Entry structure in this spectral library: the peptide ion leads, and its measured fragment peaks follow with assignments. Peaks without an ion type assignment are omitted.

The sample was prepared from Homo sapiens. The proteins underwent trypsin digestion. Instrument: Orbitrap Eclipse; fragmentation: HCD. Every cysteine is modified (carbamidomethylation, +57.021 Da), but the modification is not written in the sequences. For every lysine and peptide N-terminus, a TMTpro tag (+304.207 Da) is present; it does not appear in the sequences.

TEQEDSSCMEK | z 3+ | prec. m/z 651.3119
203.066 13 DS internal
227.066 6 ED-H2O internal
245.077 11 ED internal
248.069 7 SC internal
258.108 9 EQ internal
305.214 19 whole tag
406.262 36 b1
451.320 90 y1
507.310 8 a2
535.305 71 b2
562.351 16 y2-H2O
580.362 100 y2
635.370 12 a3
663.364 67 b3
711.403 49 y3
764.411 7 a4
775.380 9 b4-NH3
792.405 32 b4
871.434 21 y4
890.409 6 b5-NH3
907.431 38 b5
958.460 11 y5
976.452 16 b6-H2O
994.461 17 b6
1063.486 20 b7-H2O
1081.497 7 b7
How sure: high, 99%